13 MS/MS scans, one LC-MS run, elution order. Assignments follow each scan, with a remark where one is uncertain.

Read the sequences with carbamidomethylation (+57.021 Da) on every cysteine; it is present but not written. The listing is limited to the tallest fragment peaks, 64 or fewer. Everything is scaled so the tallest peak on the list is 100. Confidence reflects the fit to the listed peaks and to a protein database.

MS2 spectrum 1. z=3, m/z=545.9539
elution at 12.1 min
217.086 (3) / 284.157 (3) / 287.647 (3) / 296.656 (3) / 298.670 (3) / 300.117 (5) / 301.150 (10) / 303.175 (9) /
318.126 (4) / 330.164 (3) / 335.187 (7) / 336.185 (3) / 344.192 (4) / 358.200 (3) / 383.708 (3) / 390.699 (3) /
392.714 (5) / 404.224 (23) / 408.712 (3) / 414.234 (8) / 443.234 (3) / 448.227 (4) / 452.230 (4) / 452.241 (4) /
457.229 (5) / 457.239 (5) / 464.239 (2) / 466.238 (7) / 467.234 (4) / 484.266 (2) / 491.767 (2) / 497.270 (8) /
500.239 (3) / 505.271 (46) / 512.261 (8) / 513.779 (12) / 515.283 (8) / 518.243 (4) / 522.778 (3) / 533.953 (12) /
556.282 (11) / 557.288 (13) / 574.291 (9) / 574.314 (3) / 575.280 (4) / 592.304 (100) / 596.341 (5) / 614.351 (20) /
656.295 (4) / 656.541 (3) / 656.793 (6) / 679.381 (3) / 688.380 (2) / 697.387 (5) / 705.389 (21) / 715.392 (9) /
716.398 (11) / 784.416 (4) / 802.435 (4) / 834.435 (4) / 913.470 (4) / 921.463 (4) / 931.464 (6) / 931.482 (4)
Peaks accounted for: y2 at 303.175, y3 at 404.224, y4 at 505.271, y5 at 592.304, y5²⁺ at 296.656, y6 at 705.389, y7 at 834.435, y8 at 921.463, b3 at 301.150, b4 at 414.234, b5 at 515.283, b6 at 614.351, b7 at 715.392, b7²⁺ at 358.200, b8 at 802.435, b9 at 931.482, b9²⁺ at 466.238, b10²⁺ at 522.778, y5-H2O at 574.291, y5-NH3 at 575.280, y5-H2O²⁺ at 287.647, y6-H2O²⁺ at 344.192, y7-H2O²⁺ at 408.712, y8-H2O²⁺ at 452.230, b5-H2O at 497.270, b6-H2O at 596.341, b6-H2O²⁺ at 298.670, b7-H2O at 697.387, b8-H2O at 784.416, b8-H2O²⁺ at 392.714, b9-H2O at 913.470, b9-H2O²⁺ at 457.239, b10-H2O²⁺ at 513.779, b11-H2O²⁺ at 557.288, int DIT at 330.164
Ranking:
#1 GKDITVTSELSTTQR	high
PTMs: none
Matched intensity: 74%
Cleavages seen: 11 of 14
Observed mass: 1634.840 Da
Order not fixed by the main ion series: G1-D3, Q14-R15

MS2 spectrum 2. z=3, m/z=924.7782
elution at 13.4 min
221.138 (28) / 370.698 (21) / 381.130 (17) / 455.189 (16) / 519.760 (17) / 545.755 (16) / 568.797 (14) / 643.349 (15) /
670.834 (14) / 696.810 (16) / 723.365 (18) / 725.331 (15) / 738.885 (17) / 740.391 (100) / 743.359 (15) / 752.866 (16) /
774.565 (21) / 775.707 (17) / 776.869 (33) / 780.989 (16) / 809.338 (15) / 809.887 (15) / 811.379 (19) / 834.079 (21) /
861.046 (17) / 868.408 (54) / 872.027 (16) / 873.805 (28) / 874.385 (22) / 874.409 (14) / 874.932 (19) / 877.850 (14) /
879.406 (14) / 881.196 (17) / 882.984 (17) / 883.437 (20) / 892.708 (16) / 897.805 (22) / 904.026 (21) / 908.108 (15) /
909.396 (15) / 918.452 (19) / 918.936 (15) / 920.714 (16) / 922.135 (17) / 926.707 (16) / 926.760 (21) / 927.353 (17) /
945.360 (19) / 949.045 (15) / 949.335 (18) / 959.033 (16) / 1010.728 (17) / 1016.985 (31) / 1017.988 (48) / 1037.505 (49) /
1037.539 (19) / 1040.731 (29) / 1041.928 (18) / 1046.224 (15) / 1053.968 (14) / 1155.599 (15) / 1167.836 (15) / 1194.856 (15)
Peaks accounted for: y6 at 643.349, y7 at 740.391, y7²⁺ at 370.698, y17²⁺ at 868.408, b9 at 1037.505, b15²⁺ at 809.887, b16²⁺ at 874.409, b19²⁺ at 1016.985, y7-NH3 at 723.365, y16-NH3²⁺ at 811.379
Ranking:
#1 LYSKTESEVPSPDGQEGEVPPQAEAK	low
Observed mass: 2771.313 Da

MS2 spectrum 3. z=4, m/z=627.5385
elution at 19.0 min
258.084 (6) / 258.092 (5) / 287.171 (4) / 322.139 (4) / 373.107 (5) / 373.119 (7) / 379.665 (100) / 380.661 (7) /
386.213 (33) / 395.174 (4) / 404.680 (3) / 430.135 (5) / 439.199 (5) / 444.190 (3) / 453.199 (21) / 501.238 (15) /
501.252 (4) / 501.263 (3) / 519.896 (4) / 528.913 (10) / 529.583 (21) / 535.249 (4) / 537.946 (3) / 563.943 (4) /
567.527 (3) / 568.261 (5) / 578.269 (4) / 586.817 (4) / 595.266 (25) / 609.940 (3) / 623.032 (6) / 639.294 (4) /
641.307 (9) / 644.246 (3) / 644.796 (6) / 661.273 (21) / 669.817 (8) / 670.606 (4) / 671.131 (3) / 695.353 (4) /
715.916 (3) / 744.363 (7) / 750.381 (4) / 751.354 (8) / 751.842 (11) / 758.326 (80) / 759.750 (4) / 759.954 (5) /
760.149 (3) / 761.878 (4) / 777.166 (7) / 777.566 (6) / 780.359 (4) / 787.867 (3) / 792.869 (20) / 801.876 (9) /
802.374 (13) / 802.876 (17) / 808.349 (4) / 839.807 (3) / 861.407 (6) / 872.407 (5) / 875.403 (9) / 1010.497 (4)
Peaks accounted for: y4 at 386.213, y5 at 501.238, y6 at 661.273, y7 at 758.326, y7²⁺ at 379.665, y8²⁺ at 453.199, b5 at 595.266, b11²⁺ at 641.307, b12²⁺ at 669.817, b13²⁺ at 751.354, b14²⁺ at 801.876, b15²⁺ at 875.403, y6-NH3 at 644.246, y6-H2O²⁺ at 322.139, y8-H2O²⁺ at 444.190, b7-H2O²⁺ at 395.174, b14-H2O²⁺ at 792.869, p-H2O⁴⁺ at 623.032, int PC at 258.092, int PCD at 373.119, int AFGY at 439.199, b14²⁺ isotope at 802.374, b14²⁺ 2nd isotope at 802.876
Ranking:
#1 GSRFM(ox)PDKQAFGYTFPCDGPGR	fairly high
PTMs: oxidation on M5
Matched intensity: 67%
Cleavages seen: 9 of 21
Observed mass: 2506.125 Da
Order not fixed by the main ion series: G1-M5, P6-F11, G19-R22

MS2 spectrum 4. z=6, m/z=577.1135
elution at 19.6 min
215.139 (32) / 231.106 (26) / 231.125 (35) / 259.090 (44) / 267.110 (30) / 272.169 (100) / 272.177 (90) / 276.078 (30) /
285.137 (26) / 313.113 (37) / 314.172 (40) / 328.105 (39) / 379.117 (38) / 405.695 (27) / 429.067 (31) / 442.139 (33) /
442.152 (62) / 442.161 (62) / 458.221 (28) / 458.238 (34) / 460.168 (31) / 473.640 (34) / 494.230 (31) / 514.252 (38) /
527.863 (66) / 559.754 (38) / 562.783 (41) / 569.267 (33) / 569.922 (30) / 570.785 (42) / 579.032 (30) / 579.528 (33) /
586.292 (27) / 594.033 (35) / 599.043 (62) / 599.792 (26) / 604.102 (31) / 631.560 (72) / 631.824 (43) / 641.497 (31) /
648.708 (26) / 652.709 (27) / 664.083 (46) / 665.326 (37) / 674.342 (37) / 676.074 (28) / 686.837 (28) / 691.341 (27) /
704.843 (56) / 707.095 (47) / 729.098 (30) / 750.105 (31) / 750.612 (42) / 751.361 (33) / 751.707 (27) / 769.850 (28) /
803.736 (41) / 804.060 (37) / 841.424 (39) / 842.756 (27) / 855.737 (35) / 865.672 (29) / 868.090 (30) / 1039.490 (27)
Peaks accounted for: y2 at 272.169, y4 at 458.238, y5 at 586.292, y7²⁺ at 405.695, y10²⁺ at 559.754, y13²⁺ at 769.850, y20³⁺ at 803.736, y21³⁺ at 841.424, b3 at 314.172, y5-NH3 at 569.267, y5-NH3²⁺ at 285.137, y17-NH3²⁺ at 1039.490
Ranking:
#1 ALEESNYELEGKIKEWYEKHGNSHQGEPR	fairly high
PTMs: none
Matched intensity: 19%
Cleavages seen: 9 of 28
Observed mass: 3456.637 Da
Order not fixed by the main ion series: A1-E3, E4-E8, E10-W16, Y17-K19, H20-N22, S23-H24, G26-E27, P28-R29

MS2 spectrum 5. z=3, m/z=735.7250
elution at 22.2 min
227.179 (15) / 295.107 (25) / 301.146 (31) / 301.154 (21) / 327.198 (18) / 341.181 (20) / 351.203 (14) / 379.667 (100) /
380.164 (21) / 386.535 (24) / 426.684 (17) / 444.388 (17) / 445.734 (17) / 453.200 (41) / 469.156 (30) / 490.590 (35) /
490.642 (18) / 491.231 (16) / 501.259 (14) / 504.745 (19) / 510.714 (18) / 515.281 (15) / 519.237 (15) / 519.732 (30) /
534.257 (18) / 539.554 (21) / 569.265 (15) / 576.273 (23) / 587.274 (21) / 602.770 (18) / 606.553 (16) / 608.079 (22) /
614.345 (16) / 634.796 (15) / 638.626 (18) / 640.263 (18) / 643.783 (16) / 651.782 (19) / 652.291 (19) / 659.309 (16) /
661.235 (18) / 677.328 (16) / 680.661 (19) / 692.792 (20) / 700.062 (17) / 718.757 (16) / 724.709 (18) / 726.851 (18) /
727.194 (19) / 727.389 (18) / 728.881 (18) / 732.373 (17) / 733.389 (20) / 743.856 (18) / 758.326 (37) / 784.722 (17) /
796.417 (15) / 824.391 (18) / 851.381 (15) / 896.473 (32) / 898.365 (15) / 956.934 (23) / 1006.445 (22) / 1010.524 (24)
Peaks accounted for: y13²⁺ at 796.417, y15²⁺ at 896.473, y17²⁺ at 1010.524, b3 at 301.154, b5 at 515.281, b6 at 614.345, y5-NH3 at 727.389
Ranking:
#1 GKDITVTSELSTTQRLWNR	fairly high
PTMs: none
Matched intensity: 10%
Cleavages seen: 5 of 18
Observed mass: 2204.153 Da
Order not fixed by the main ion series: G1-K2, T7-R19

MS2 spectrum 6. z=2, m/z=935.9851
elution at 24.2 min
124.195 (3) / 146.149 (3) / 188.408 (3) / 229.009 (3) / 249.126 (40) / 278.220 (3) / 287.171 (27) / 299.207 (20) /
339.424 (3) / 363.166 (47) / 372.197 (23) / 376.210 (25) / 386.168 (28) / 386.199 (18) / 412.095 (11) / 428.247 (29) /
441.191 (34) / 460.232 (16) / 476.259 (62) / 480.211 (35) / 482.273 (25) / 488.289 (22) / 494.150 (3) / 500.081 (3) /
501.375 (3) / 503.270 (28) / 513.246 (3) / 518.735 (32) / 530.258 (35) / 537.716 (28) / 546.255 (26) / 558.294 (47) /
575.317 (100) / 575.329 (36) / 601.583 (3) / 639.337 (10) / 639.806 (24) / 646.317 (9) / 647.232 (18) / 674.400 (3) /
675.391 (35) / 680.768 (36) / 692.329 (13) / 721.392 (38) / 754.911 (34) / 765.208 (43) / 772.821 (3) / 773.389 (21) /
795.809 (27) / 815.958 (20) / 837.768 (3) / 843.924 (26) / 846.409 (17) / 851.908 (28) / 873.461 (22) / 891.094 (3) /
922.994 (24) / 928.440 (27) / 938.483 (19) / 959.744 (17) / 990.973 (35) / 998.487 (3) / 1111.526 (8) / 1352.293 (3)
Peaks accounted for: y4 at 488.289, y14²⁺ at 754.911, b2 at 249.126, b3 at 363.166, b4 at 476.259, b5 at 575.317, b6 at 674.400, b5-NH3 at 558.294
Ranking:
#1 TFNLVVSEPSHTAIMPK	medium
Observed mass: 1869.956 Da

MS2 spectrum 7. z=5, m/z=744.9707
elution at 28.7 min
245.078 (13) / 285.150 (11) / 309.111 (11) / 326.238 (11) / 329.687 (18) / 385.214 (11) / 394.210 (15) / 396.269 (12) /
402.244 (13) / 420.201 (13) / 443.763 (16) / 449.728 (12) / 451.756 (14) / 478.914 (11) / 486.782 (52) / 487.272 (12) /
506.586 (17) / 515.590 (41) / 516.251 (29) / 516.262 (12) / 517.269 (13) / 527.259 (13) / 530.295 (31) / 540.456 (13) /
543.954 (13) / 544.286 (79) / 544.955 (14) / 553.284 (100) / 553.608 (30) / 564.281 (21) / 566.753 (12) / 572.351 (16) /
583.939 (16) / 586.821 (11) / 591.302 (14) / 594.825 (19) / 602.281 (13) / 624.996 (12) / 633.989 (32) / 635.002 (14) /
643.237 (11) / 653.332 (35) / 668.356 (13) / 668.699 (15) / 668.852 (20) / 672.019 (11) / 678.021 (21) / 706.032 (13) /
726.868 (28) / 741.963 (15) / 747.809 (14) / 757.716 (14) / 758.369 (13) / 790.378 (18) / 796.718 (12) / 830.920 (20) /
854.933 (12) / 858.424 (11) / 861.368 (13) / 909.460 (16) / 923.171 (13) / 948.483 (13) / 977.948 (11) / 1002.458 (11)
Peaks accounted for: y4 at 402.244, y6 at 572.351, y11²⁺ at 486.782, y12²⁺ at 530.295, y13²⁺ at 594.825, y14²⁺ at 668.356, y16²⁺ at 790.378, y16³⁺ at 527.259, b5²⁺ at 329.687, b6²⁺ at 394.210, b12³⁺ at 515.590, b13³⁺ at 553.284, b15³⁺ at 633.989, b17³⁺ at 672.019, b19³⁺ at 757.716, y4-NH3 at 385.214, y14²⁺ isotope at 668.852
Ranking:
#1 MRLEKEIETYHNLLEGGQEDFESSGAGKIGLGGR	fairly high
PTMs: none
Matched intensity: 36%
Cleavages seen: 14 of 33
Observed mass: 3719.817 Da
Order not fixed by the main ion series: M1-K5, I7-N12, L14-E15, S24-K28, I29-G30, L31-R34

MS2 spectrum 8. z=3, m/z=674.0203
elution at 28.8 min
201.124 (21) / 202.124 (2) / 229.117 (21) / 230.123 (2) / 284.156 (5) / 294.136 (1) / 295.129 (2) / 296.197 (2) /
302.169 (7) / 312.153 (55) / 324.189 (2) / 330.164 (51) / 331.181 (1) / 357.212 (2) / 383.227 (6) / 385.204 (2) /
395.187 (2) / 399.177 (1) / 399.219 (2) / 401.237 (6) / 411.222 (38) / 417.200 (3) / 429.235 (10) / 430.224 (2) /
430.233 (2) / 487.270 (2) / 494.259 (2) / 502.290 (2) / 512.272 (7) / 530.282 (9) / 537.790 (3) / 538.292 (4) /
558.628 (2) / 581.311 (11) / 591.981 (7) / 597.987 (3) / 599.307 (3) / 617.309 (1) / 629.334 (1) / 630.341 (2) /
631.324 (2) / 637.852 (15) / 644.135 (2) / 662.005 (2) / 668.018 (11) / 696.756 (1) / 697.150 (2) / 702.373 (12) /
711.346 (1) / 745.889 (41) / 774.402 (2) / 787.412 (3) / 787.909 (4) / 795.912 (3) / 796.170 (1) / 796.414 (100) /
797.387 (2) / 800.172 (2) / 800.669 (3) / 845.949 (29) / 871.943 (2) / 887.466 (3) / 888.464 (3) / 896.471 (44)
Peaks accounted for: y7²⁺ at 487.270, y8²⁺ at 537.790, y9²⁺ at 581.311, y10²⁺ at 637.852, y11²⁺ at 702.373, y12²⁺ at 745.889, y13²⁺ at 796.414, y14²⁺ at 845.949, y15²⁺ at 896.471, y15³⁺ at 597.987, b2 at 229.117, b3 at 330.164, b4 at 429.235, b5 at 530.282, b6 at 617.309, y10-NH3²⁺ at 629.334, y13-H2O²⁺ at 787.412, y15-H2O²⁺ at 887.466, b3-H2O at 312.153, b4-H2O at 411.222, b5-H2O at 512.272, b6-H2O at 599.307, a2 at 201.124, a3 at 302.169, a4 at 401.237, a5 at 502.290, p-H2O³⁺ at 668.018, int VTSE at 417.200, y13-H2O²⁺ isotope at 787.909
Ranking:
#1 DITVTSELSTTQRLWNR	high
PTMs: none
Matched intensity: 87%
Cleavages seen: 9 of 16
Observed mass: 2019.039 Da
Order not fixed by the main ion series: D1-I2, T11-R17

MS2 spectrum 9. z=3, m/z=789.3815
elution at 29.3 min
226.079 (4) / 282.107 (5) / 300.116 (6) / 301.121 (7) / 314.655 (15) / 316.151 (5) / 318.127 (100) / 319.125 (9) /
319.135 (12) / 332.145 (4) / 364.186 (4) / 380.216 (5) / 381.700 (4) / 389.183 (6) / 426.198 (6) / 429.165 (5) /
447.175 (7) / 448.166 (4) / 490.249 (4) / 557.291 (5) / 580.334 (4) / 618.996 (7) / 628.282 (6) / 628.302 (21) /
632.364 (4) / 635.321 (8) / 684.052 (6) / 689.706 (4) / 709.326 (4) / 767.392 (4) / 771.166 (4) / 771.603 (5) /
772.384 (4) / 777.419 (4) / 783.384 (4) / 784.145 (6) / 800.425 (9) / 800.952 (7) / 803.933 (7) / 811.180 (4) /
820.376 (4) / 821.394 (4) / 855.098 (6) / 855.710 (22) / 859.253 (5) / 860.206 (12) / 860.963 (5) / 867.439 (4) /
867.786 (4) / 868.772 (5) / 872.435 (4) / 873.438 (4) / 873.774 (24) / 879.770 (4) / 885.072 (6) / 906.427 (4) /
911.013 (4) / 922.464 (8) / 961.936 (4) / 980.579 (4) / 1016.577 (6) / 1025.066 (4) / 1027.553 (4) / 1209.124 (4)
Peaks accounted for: y6 at 628.302, y6²⁺ at 314.655, y7²⁺ at 364.186, b5 at 557.291, b14²⁺ at 820.376, b2-H2O at 226.079, b4-H2O at 426.198
Ranking:
#1 ENSILTFRFTDGEEVPPSDGR	low
Observed mass: 2365.123 Da

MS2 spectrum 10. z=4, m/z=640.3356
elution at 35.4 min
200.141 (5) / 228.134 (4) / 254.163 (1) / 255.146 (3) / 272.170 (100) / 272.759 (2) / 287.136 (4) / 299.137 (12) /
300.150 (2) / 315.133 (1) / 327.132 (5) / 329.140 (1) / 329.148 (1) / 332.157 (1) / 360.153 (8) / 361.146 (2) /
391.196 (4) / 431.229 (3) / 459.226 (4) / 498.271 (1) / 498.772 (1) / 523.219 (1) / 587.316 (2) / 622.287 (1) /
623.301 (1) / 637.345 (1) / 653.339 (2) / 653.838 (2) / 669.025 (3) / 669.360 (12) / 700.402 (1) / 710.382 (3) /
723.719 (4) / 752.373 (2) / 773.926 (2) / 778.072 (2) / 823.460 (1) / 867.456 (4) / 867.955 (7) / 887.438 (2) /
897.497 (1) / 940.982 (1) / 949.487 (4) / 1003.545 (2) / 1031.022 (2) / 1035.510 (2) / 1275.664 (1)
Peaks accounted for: y2 at 272.170, y8²⁺ at 498.271, y10²⁺ at 653.339, y12²⁺ at 773.926, y13²⁺ at 823.460, y16³⁺ at 669.025, b2 at 228.134, b3 at 391.196, y2-H2O at 254.163, y2-NH3 at 255.146, a2 at 200.141, int YY-CO at 299.137, int YY at 327.132, int PDF at 360.153, int PDFV at 459.226, int YPDF at 523.219, int PDFVK at 587.316, int PDFVKL at 700.402, y8²⁺ isotope at 498.772, y10²⁺ isotope at 653.838
Ranking:
#1 NIYYPDFVKLFYPLNQRDPR	fairly high
PTMs: none
Matched intensity: 70%
Cleavages seen: 8 of 19
Observed mass: 2557.313 Da
Order not fixed by the main ion series: N1-I2, P5-F7, K9-L10, F11-Y12, P13-D18, P19-R20

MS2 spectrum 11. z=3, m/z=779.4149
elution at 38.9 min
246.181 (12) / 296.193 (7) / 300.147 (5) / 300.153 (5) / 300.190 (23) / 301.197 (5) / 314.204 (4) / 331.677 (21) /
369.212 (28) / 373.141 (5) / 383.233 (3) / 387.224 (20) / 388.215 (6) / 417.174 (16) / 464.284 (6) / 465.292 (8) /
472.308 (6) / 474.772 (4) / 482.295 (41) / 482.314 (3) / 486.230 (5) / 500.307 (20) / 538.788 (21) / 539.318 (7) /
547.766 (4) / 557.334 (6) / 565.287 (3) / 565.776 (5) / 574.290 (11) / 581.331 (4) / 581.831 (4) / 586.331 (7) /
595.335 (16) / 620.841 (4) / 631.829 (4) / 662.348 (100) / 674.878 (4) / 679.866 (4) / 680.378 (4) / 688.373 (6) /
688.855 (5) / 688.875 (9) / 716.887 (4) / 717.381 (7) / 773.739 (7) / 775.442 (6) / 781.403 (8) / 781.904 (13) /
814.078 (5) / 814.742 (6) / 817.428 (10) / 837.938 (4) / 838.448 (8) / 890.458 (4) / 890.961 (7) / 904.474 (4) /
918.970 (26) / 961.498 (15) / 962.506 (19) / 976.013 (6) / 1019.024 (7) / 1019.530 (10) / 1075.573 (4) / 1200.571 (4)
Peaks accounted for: y2 at 246.181, y5 at 565.287, y6 at 662.348, y6²⁺ at 331.677, y7 at 775.442, y7²⁺ at 388.215, y8 at 904.474, y9 at 961.498, y10²⁺ at 574.290, y15²⁺ at 890.458, y16²⁺ at 918.970, y18²⁺ at 1019.024, y19²⁺ at 1075.573, y19³⁺ at 717.381, b3 at 300.190, b4 at 387.224, b5 at 500.307, b6 at 557.334, b10²⁺ at 538.788, b11²⁺ at 595.335, b12²⁺ at 688.373, b13²⁺ at 716.887, b14²⁺ at 781.403, b15²⁺ at 837.938, y10-NH3²⁺ at 565.776, b4-H2O at 369.212, b5-H2O at 482.295, b6-H2O at 539.318, b11-H2O²⁺ at 586.331, b12-NH3²⁺ at 679.866, p-NH3³⁺ at 773.739, int GEI at 300.153, int PGFD at 417.174, int ELWG at 486.230, b12²⁺ isotope at 688.875, b14²⁺ isotope at 781.904, y15²⁺ isotope at 890.961, y18²⁺ isotope at 1019.530
Ranking:
#1 SVLSLGFSRELWGEIPGFDVK	high
PTMs: none
Matched intensity: 78%
Cleavages seen: 13 of 20
Observed mass: 2335.223 Da
Order not fixed by the main ion series: S1-V2, F7-E10, G17-D19, V20-K21

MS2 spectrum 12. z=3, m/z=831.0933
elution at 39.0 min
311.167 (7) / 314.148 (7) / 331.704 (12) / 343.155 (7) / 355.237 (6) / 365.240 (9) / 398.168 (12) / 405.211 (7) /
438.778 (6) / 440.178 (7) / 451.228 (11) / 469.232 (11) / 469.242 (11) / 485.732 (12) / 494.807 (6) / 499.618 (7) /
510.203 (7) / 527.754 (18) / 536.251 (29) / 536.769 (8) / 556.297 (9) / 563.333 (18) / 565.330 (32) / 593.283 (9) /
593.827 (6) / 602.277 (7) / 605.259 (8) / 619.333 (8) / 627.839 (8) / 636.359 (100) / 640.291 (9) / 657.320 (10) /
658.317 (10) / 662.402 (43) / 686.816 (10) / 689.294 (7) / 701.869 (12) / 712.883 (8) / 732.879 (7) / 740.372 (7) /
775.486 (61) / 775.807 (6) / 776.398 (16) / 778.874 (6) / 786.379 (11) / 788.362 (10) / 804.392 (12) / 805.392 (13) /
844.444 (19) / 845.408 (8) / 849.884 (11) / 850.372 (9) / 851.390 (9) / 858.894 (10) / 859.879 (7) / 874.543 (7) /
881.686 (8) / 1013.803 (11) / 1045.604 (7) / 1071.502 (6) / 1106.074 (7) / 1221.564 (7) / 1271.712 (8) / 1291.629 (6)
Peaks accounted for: y4 at 563.333, y5 at 662.402, y5²⁺ at 331.704, y6 at 775.486, y7 at 874.543, y8²⁺ at 494.807, y9 at 1045.604, y11 at 1271.712, y11²⁺ at 636.359, y12²⁺ at 701.869, y15²⁺ at 844.444, b6 at 657.320, b7 at 804.392, y11-NH3²⁺ at 627.839, b3-H2O at 311.167, b6-NH3 at 640.291, b7-H2O at 786.379, b10-H2O at 1071.502, a7 at 776.398, int PEGN at 398.168
Ranking:
#1 LSQVNDFPSTMPEGNVIVQIFR	fairly high
PTMs: none
Matched intensity: 48%
Cleavages seen: 10 of 21
Observed mass: 2490.258 Da
Order not fixed by the main ion series: L1-D6, P8-T10, P12-E13, Q19-R22

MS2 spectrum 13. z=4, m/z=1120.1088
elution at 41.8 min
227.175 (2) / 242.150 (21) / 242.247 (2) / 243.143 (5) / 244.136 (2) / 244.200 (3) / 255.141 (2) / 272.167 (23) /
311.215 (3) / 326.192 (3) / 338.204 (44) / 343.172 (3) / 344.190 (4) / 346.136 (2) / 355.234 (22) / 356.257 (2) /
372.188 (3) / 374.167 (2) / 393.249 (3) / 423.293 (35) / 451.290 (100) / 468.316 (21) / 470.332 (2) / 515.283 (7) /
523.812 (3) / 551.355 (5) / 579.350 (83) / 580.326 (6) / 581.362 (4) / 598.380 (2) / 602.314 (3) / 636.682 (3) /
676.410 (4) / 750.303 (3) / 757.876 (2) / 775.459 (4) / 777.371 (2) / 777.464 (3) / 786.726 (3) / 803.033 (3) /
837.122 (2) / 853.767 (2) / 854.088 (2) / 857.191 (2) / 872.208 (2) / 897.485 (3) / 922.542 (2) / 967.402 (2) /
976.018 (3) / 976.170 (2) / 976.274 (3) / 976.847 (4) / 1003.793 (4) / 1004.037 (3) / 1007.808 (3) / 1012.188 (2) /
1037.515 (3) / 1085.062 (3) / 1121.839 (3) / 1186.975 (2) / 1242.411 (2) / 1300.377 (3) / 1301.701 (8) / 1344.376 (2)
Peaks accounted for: y2 at 272.167, y15³⁺ at 636.682, y33³⁺ at 1300.377, b3 at 338.204, b4 at 451.290, b5 at 579.350, b6 at 676.410, b7 at 775.459, b8 at 922.542, y2-NH3 at 255.141, a4 at 423.293, a5 at 551.355, int IL at 227.175, int LQ at 242.150, int KN at 243.143, int ASGK at 344.190, int LLQ at 355.234, int ILLQ at 468.316
Ranking:
#1 (pyro)-QILLQPVFAQLIQTASGKNIYYPDFVKLFYPLNQRDPR	low
Observed mass: 4476.406 Da

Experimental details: The sample comes from Chromera velia. Cryo-EM structural study of Photosystem I from the alga Chromera velia, which binds superoxide dismutases as subunits. Mass spectrometry of excised gel spots was used to identify proteins and examine N-glycosylation, including PNGase F deglycosylation of PsaS1. Recorded for this sample: extract: in-gel tryptic digest. The protein sample was treated with trypsin for digestion. Measurements were performed with timsTOF SCP as the instrument.